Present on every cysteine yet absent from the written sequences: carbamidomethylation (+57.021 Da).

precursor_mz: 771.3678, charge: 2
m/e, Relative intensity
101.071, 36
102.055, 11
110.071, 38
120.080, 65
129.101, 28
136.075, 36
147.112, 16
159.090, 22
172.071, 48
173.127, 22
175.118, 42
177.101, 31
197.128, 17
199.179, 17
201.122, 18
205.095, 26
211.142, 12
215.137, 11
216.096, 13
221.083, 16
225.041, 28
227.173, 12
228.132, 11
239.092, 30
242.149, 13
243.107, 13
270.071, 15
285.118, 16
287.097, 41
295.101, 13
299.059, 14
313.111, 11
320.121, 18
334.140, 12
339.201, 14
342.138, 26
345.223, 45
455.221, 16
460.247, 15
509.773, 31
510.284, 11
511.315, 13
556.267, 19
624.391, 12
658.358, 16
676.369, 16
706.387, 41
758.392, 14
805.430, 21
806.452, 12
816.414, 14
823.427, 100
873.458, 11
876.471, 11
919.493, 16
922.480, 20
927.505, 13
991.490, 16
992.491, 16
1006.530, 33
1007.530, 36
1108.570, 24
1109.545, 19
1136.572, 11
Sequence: NGDFGEVPGITLGHE, very high, 99%
Modifications: none; Monoisotopic mass: 1540.7158 Da; Intensity explained: 30%; Cleavages seen: 7 of 14; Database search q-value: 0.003; Termini: one end was not made by the enzyme
Marked peaks:
102.055: Imm-E
110.071: Imm-H
120.080: Imm-F
172.071: b2
270.071: b3-NH3
285.118: y2
287.097: b3
320.121: GDF internal
334.140: FGE internal
342.138: y3
455.221: y4
556.267: y5
823.427: y8

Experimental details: The digest was prepared with trypsin. Instrument used: Q Exactive HF-X.